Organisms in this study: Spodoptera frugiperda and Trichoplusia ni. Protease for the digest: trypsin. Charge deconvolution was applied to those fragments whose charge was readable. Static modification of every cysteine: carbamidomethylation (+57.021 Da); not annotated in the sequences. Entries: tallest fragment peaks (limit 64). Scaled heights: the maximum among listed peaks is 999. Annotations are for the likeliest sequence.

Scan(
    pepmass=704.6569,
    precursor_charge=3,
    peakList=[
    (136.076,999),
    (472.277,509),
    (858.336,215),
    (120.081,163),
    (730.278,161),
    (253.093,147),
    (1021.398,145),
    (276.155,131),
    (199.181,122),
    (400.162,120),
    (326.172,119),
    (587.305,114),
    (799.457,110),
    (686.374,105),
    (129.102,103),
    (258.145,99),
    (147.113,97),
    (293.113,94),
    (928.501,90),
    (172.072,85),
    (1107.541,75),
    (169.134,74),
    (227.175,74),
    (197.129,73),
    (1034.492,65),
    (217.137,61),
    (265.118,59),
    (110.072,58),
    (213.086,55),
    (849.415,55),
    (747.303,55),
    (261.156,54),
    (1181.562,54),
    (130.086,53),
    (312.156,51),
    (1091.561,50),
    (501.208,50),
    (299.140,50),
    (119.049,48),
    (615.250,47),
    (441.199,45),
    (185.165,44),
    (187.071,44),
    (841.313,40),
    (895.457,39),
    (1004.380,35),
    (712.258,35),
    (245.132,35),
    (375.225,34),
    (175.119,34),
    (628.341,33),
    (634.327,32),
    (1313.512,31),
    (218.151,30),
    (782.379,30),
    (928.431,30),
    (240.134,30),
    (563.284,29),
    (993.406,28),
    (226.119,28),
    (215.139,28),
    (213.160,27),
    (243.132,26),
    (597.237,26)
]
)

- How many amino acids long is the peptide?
  17 amino acid residues.

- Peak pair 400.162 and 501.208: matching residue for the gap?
  The interval measures 101.046 and matches threonine (T), residue mass 101.048.

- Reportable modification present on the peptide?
  Negative.

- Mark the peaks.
  - 110.07: imm. H
- 120.08: imm. F
- 129.10: y1-H2O
- 130.09: y1-NH3
- 136.08: imm. Y
- 147.11: y1
- 169.13: int(PV-CO)
- 185.17: int(LV-CO)
- 197.13: int(PV)
- 213.09: int(DP)
- 213.16: int(LV)
- 215.14: int(EL-CO)
- 243.13: int(EL)
- 253.09: b2
- 258.15: y2-H2O
- 265.12: int(YE-CO)
- 276.16: y2
- 293.11: int(YE)
- 312.16: int(VDP)
- 326.17: int(PVE)
- 375.23: y3
- 400.16: b3
- 441.20: int(DPVE)
- 472.28: y4
- 501.21: b4
- 587.31: y5
- 597.24: b5-H2O
- 615.25: b5
- 686.37: y6
- 730.28: b6
- 799.46: y7
- 841.31: b7-NH3
- 858.34: b7
- 928.50: y8
- 993.41: a8
- 1004.38: b8-NH3
- 1021.40: b8
- 1091.56: y9
- 1313.51: b10

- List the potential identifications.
  DHFTNDQYYELVDPVEK
Match probability: 99%